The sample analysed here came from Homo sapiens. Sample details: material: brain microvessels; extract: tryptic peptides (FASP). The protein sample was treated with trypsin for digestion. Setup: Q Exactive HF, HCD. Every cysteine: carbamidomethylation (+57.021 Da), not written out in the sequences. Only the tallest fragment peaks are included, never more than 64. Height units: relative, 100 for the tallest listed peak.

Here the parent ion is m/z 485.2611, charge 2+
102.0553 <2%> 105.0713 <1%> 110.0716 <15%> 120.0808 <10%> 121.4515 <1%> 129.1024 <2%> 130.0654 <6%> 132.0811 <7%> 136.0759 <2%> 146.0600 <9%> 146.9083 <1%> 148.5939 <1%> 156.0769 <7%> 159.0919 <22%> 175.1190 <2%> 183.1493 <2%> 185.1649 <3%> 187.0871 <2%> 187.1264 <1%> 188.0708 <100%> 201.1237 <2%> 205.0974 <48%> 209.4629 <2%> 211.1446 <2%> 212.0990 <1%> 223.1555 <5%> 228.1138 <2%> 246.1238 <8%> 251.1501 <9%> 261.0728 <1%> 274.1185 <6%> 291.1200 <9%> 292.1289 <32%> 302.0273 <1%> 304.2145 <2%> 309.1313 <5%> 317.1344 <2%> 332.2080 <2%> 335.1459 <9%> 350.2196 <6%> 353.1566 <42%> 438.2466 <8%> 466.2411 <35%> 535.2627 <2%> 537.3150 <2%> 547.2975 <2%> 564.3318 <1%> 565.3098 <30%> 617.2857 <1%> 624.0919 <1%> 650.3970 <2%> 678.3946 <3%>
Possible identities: {"NTHIVISW": "99%"}
Molecular formula: C45H68N12O12 | Intensity explained: 58% | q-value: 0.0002 | Precursor neutral mass: 968.508 Da | Termini: one end was not made by the enzyme | Order not fixed by the main ion series: N1-H3
Labelled peaks:
Imm-H	110.0716
Imm-W	159.0919
y1-H2O	187.0871
internal-IS	201.1237
y1	205.0974
internal-HI-CO	223.1555
internal-HI	251.1501
y2-H2O	274.1185
y2	292.1289
b3-H2O	335.1459
internal-HIV	350.2196
b3	353.1566
a4	438.2466
b4	466.2411
a5	537.3150
b5-H2O	547.2975
b5	565.3098
a6	650.3970
b6	678.3946